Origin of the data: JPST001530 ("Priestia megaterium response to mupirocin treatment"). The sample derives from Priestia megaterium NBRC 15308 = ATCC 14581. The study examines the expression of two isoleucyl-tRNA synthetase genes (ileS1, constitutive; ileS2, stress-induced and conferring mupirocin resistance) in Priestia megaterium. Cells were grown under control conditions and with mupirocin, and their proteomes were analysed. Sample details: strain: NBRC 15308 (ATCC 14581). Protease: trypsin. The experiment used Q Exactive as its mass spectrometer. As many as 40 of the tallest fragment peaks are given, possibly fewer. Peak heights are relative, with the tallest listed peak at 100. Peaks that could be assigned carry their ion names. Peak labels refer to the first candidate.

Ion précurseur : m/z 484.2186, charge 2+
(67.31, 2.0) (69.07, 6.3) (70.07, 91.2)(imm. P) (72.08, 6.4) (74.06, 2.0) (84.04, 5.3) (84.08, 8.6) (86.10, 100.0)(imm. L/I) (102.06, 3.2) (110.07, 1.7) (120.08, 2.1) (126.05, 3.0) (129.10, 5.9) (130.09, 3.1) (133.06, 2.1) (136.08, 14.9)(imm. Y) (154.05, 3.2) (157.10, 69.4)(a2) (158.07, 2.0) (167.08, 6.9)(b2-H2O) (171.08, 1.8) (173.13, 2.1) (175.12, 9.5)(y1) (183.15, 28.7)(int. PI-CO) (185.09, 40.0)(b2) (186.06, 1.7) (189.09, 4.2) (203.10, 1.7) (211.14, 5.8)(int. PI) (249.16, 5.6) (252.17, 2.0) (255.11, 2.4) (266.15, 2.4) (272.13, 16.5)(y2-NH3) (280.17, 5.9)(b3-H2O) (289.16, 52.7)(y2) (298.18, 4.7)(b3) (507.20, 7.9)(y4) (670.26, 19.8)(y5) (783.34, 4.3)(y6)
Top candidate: SPIYCDNR
Confidence: 99%
Modified residues: none | Formula: C40H62N12O14S | Monoisotopic mass: 966.4229 Da | Matched intensity: 86% | Source protein: Orotate phosphoribosyltransferase (pyrE, A0A0B6ANC3) | Neutral mass: 966.423 Da